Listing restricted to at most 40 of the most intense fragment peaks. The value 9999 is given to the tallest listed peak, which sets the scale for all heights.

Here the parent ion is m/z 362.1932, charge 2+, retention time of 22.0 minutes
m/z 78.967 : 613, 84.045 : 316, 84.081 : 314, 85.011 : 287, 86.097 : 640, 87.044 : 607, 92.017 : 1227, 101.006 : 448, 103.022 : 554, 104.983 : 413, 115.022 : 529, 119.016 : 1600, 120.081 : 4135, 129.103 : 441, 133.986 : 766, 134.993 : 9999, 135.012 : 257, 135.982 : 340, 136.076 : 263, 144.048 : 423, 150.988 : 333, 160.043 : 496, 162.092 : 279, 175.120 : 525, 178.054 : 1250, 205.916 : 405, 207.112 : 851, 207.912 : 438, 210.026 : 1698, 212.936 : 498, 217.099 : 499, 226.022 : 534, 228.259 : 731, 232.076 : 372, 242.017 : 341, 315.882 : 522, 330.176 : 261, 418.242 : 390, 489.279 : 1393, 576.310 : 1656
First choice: FSAATAR 98%
Modifications: none
Chemical formula: C31H50N10O10
Error: +1.0 ppm
Intensity explained: 26%
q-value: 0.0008
Observed mass: 722.372 Da
Matched peaks: 175.120 is y1, 418.242 is y4, 489.279 is y5, 576.310 is y6, 330.176 is y3-NH3, 217.099 is b2-H2O, 207.112 is a2, 120.081 is imm. F

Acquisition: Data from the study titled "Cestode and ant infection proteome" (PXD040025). Sample organism: Temnothorax nylanderi. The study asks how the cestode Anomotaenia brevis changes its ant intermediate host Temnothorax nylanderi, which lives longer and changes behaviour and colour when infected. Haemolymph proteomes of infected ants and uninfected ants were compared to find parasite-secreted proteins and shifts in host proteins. The proteins had been digested by trypsin. The instrument was Q Exactive HF, and the fragmentation method was HCD.